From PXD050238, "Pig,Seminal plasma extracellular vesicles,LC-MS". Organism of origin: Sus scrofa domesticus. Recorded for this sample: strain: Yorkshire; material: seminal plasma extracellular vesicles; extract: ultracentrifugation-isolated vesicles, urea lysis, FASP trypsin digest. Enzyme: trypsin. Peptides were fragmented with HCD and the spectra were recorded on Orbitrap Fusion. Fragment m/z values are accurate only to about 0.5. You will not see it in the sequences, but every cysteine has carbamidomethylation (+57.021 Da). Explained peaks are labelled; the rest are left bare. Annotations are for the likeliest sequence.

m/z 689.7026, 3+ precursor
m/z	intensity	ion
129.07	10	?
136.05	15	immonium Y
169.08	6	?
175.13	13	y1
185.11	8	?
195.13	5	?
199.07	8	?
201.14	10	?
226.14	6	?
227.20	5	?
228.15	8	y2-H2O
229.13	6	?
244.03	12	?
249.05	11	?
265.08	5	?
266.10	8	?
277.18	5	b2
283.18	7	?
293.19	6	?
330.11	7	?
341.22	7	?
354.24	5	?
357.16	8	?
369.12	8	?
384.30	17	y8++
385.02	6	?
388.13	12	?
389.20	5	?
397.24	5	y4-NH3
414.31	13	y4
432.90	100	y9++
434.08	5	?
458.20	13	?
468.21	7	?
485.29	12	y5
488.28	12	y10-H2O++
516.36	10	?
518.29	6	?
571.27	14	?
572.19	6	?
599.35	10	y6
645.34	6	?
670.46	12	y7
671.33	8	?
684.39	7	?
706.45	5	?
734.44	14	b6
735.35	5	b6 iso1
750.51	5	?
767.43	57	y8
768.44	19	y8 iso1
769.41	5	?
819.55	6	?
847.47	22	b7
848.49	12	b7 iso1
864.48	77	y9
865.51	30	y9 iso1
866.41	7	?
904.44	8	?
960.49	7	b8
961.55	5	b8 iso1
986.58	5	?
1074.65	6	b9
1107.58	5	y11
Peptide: YIKDDVILNEPPANAPAAR
Conf.: 99%
Modifications: none | Chemical formula: C92H147N25O29 | Mass error: +3.1 ppm | Explained intensity: 62% | Backbone bonds with an ion: 12 of 18 | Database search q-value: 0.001 | Order not fixed by the main ion series: Y1-I2, K3-V6, P16-A18